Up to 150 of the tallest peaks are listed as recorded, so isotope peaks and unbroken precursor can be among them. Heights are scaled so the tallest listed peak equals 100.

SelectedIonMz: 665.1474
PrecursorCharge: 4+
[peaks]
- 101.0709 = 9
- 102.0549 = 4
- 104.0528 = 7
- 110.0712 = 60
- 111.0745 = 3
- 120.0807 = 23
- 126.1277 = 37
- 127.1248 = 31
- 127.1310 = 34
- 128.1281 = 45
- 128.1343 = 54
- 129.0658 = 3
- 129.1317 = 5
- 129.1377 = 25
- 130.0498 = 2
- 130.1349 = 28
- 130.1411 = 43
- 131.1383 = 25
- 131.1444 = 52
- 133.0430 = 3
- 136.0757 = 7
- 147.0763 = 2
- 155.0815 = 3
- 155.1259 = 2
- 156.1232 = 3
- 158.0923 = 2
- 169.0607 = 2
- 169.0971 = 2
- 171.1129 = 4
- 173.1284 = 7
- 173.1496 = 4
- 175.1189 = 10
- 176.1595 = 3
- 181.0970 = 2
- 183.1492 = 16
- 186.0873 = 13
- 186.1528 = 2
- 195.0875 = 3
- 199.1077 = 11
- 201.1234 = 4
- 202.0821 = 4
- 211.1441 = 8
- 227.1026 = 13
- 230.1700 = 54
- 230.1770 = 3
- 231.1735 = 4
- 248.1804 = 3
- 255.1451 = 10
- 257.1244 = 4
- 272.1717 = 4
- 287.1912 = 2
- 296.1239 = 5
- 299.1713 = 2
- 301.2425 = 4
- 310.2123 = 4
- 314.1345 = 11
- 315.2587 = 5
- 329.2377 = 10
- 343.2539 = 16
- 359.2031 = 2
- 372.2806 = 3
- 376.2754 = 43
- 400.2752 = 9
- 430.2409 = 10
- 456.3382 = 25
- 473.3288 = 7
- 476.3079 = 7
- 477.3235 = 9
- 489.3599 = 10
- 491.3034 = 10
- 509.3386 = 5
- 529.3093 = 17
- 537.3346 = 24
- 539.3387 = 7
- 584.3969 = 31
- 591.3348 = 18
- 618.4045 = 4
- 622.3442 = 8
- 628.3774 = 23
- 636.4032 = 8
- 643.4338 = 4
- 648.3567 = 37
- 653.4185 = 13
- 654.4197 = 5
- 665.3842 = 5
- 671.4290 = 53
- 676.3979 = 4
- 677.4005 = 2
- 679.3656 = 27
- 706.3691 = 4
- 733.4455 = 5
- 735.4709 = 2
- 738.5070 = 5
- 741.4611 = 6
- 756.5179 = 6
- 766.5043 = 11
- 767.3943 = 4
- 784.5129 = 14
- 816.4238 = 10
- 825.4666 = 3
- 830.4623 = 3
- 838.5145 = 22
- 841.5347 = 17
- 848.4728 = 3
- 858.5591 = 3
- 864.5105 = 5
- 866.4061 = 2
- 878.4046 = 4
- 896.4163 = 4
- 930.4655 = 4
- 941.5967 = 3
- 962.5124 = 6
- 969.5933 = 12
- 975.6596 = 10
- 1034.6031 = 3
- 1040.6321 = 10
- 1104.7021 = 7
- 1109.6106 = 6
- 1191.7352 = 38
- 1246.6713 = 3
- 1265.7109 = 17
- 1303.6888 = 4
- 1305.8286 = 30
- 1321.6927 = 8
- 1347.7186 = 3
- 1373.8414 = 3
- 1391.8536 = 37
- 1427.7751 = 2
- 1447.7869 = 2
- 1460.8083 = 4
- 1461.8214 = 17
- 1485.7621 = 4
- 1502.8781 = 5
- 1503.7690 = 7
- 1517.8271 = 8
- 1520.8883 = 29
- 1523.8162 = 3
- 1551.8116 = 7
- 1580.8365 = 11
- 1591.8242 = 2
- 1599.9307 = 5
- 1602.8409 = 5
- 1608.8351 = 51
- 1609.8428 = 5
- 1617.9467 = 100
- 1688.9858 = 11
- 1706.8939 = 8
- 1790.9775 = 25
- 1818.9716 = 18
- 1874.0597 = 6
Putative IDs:
  [+229.1629]-LLQSIGQAPESISEK[+229.1629]ELK[+229.1629] [high]
Elemental formula: C110[13C]12H208N25[15N]3O36 | Theoretical neutral mass: 2656.5620 Da | Mass error: -0.6 ppm | Bonds covered: 16 of 17 | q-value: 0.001 | Protein's organism: Homo sapiens | Observed mass: 2656.560 Da
Peak identities:
101.0709  immonium Q
102.0549  immonium E
126.1277  reporter ion
127.1248  reporter ion
127.1310  reporter ion
128.1281  reporter ion
128.1343  reporter ion
129.1317  reporter ion
129.1377  reporter ion
130.1349  reporter ion
130.1411  reporter ion
131.1383  reporter ion
131.1444  reporter ion
230.1700  whole tag
231.1735  whole tag iso1
257.1244  int GQA
296.1239  int PES-H2O
299.1713  int IGQ
314.1345  int PES
315.2587  a1
343.2539  b1
376.2754  y1
456.3382  b2
489.3599  y2
584.3969  b3
618.4045  y3
643.4338  a4
653.4185  b4-H2O
654.4197  b4-H2O iso1
671.4290  b4
756.5179  a5
766.5043  b5-H2O
784.5129  b5
841.5347  b6
941.5967  a7
969.5933  b7
975.6596  y4
1040.6321  b8
1104.7021  y5
1191.7352  y6
1373.8414  y8-H2O
1391.8536  y8
1502.8781  y9-H2O
1520.8883  y9
1599.9307  y10-H2O
1617.9467  y10
1688.9858  y11
1874.0597  y13

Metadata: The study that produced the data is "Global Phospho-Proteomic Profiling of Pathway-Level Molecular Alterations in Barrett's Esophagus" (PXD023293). The biological material was derived from Homo sapiens. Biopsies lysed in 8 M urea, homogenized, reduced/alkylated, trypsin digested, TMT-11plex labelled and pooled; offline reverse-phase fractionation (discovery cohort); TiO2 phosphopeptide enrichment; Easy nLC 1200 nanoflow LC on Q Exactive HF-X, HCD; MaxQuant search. The sample: material: esophageal biopsy; multiplexed: Barrett's esophagus, paired adjacent normal and non-Barrett's control biopsies. Proteins were digested with trypsin. Which instrument? Q Exactive HF-X. Where isotope peaks gave a fragment's charge, it was converted to its singly charged m/z.